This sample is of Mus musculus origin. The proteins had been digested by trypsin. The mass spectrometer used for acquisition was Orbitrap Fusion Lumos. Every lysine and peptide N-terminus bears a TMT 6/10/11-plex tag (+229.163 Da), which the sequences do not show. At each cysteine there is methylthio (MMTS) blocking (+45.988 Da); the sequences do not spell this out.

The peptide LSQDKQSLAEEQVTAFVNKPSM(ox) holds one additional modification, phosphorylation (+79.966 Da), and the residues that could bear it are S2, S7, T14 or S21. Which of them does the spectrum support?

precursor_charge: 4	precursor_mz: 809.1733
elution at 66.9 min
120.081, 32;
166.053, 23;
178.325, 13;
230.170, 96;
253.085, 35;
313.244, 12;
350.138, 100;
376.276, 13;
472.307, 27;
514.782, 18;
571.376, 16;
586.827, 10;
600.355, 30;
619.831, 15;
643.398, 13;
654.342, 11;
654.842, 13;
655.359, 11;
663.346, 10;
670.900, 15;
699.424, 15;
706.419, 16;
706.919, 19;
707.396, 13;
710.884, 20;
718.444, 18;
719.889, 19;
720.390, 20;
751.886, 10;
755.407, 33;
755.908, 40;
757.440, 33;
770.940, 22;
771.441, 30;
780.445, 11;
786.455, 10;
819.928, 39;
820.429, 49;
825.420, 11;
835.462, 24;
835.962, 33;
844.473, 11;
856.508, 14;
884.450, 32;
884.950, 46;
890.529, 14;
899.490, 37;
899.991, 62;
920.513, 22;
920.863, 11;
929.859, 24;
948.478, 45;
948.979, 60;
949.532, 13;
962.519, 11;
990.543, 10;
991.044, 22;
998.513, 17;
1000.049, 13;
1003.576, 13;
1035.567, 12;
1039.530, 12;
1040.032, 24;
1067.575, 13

Agreement with b_6^2+ at 619.831 and y_16^2+ at 998.513 is found for S2 but not for S7. b_9^2+ at 755.407, b_10^2+ at 819.928 and b_12^2+ at 948.478 will fit S2 but will not fit T14. The modification must be on S2, not on S21, to fit y_3 at 350.138, b_10^2+ at 819.928 and b_12^2+ at 948.478. Modified at S2: LS(ph)QDKQSLAEEQVTAFVNKPSM(ox).

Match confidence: secure
Fragment ions: 166.053 -> y_1 +M(ox) | 253.085 -> y_2 +S | 350.138 -> y_3 +P | 707.396 -> y_4 +K | 920.513 -> y_6 +VN | 1067.575 -> y_7 +F | 998.513 -> y_16^2+ | 619.831 -> b_6^2+ | 663.346 -> b_7^2+ +S | 719.889 -> b_8^2+ +L | 755.407 -> b_9^2+ +A | 819.928 -> b_10^2+ +E | 884.450 -> b_11^2+ +E | 948.478 -> b_12^2+ +Q | 643.398 -> y_4-64 | 757.440 -> y_5-64 | 856.508 -> y_6-64 | 1003.576 -> y_7-64 | 655.359 -> b_4-98 | 654.342 -> b_7-18^2+ | 670.900 -> b_8-98^2+ | 710.884 -> b_8-18^2+ | 706.419 -> b_9-98^2+ | 770.940 -> b_10-98^2+ | 835.462 -> b_11-98^2+ | 899.490 -> b_12-98^2+ | 1039.530 -> b_14-18^2+ | 1040.032 -> b_14-17^2+ | 472.307 -> int NK | 571.376 -> int VNK | 718.444 -> int FVNK | 120.081 -> imm(F) | 230.170 -> tag ion | 654.842 -> b_7-18^2+ isotope | 706.919 -> b_9-98^2+ isotope | 720.390 -> b_8^2+ isotope | 755.908 -> b_9^2+ isotope | 771.441 -> b_10-98^2+ isotope | 820.429 -> b_10^2+ isotope | 835.962 -> b_11-98^2+ isotope | 884.950 -> b_11^2+ isotope | 899.991 -> b_12-98^2+ isotope | 948.979 -> b_12^2+ isotope